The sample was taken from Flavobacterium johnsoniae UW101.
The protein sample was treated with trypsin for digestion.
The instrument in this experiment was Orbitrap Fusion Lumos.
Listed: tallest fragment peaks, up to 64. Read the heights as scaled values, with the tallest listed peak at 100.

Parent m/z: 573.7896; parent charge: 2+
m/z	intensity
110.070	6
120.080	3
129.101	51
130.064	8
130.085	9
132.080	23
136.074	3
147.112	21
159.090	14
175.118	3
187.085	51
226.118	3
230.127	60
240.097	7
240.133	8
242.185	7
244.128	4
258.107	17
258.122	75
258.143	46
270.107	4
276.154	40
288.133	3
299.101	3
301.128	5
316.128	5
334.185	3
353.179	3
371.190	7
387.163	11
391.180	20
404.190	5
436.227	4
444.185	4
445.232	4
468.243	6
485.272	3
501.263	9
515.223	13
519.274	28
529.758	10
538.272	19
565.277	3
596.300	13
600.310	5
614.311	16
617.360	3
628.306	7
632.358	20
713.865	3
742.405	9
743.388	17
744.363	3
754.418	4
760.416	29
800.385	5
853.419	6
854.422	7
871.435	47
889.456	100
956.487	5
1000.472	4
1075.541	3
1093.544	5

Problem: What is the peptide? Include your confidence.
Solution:
1. AWEQIKDEK [99%]

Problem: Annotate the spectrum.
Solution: y1 = 147.112, y2 = 276.154, y3 = 391.180, y4 = 519.274, y5 = 632.358, y6 = 760.416, y7 = 889.456, y7^2 = 445.232, y8 = 1075.541, y8^2 = 538.272, b2 = 258.122, b3 = 387.163, b4 = 515.223, b5 = 628.306, b8 = 1000.472, y1-H2O = 129.101, y1-NH3 = 130.085, y2-H2O = 258.143, y4-H2O = 501.263, y6-H2O = 742.405, y6-NH3 = 743.388, y7-H2O^2 = 436.227, y8-NH3^2 = 529.758, b7-H2O = 853.419, a2 = 230.127, a5 = 600.310, parent-NH3^2 = 565.277, int. EQ-H2O = 240.097, int. IK = 242.185, int. KD = 244.128, int. EQ = 258.107, int. WE-CO = 288.133, int. WE = 316.128, int. EQI-H2O = 353.179, int. EQI = 371.190, int. WEQ = 444.185, int. QIKD = 485.272, W immonium = 159.090

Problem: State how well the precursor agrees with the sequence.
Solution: Against the calculated m/z of 573.7931, the error is -6.1 ppm.

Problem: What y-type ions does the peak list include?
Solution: y1, y2, y3, y4, y5, y6, y7 and y8.

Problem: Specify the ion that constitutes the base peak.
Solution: At m/z 889.456 the ion is y7, which denotes the last 7 residues (EQIKDEK), charge 1+.

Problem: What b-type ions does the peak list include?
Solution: b2, b3, b4, b5 and b8.